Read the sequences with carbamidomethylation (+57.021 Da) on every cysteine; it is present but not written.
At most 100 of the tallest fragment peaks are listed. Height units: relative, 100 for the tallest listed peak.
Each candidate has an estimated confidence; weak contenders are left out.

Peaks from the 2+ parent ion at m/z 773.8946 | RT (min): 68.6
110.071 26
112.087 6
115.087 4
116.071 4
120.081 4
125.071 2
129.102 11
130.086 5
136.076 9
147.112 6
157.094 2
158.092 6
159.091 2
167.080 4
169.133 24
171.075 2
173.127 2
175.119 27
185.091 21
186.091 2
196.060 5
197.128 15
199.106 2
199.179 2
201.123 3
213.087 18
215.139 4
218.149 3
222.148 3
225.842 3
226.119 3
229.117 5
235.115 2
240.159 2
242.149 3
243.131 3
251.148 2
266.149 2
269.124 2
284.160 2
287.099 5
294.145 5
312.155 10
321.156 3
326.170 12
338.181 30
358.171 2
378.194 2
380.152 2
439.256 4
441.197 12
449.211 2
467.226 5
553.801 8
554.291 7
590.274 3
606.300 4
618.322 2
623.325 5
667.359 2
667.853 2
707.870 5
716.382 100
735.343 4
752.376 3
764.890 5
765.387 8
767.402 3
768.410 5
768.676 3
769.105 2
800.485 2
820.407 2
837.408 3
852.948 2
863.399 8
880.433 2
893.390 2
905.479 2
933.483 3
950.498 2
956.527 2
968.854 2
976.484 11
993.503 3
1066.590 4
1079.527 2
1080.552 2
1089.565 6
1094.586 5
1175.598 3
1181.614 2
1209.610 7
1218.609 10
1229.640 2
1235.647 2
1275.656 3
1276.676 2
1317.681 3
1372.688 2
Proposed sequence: DPVEILQEREYR
P(correct): 0.99
Monoisotopic mass: 1545.7787 Da; Share of listed intensity explained: 70%; Bonds covered: 11 of 11; Measured neutral mass: 1545.775 Da; Termini: one end was not made by the enzyme; Residues whose order the peaks leave open: none
Annotation: y11++ at 716.38, y2 at 338.18, y1 at 175.12, PV-CO internal at 169.13, a2 at 185.09, b2 at 213.09, PV internal at 197.13, PVE internal at 326.17, b4 at 441.20, y7-NH3 at 976.48, y9-NH3 at 1218.61, b3 at 312.16, imm Y at 136.08, prec-NH3++ at 765.39, y8++ at 553.80, y6-NH3 at 863.40, b5 at 554.29, b10 at 1209.61, y8-NH3 at 1089.57, y1-NH3 at 158.09, imm R-NH3 at 112.09, prec-H2O++ at 764.89, b3-H2O at 294.15, y3 at 467.23, VE internal at 229.12, y4 at 623.33, y11-NH3++ at 707.87, y4-NH3 at 606.30, y5-NH3 at 735.34, PVEI internal at 439.26, y7 at 993.50, VE-CO internal at 201.12, LQ internal at 242.15, y10-NH3 at 1317.68, y2-NH3 at 321.16, y5 at 752.38, a3 at 284.16, y10++ at 667.85, y3-H2O at 449.21, a10 at 1181.61, y9++ at 618.32, b9 at 1080.55, y6 at 880.43, y9 at 1235.65, b6 at 667.36, b11 at 1372.69

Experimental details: organism=Homo sapiens. Experimental condition: strain: Expi293F; material: purified recombinant PBAF complex bound to acetylated nucleosome; treatment: DSS cross-linking with ADP-BeF3. The sample was digested using trypsin. Instrument used: Q Exactive. Fragmentation used: HCD.